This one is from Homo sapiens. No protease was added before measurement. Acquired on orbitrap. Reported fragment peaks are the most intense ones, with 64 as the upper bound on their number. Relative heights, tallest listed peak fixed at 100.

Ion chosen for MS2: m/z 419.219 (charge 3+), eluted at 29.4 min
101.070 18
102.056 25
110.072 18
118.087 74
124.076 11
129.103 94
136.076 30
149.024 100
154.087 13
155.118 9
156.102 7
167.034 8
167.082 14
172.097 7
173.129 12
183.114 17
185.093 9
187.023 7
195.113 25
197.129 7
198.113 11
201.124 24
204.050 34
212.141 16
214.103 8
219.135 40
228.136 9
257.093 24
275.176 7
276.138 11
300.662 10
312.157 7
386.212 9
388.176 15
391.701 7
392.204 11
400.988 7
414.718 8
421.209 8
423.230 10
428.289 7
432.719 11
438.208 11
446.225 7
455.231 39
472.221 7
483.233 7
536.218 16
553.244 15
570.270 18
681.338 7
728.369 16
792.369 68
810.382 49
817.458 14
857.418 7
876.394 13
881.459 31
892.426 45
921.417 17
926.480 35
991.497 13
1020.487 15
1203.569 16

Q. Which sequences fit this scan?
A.
  KM(ox)YNKEVQTV, secure

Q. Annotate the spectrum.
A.
  101.070 immonium Q
  102.056 immonium E
  118.087 y1
  136.076 immonium Y
  201.124 y2-H2O
  212.141 b2-CH4SO
  219.135 y2
  276.138 b2
  446.225 b7-H2O++
  455.231 b7++
  536.218 b4-NH3
  553.244 b4
  681.338 b5
  792.369 b6-H2O
  810.382 b6
  892.426 b7-NH3
  1020.487 b8-NH3

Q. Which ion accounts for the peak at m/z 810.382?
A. Identity of m/z 810.382: b6 - the first 6 residues (KMYNKE), charge 1+.

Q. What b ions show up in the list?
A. b2, b4, b5, b6 and b7.

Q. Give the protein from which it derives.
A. Lysine-specific demethylase 9 (RSBN1, Q5VWQ0), residues 272 to 281.

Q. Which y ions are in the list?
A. y1 and y2.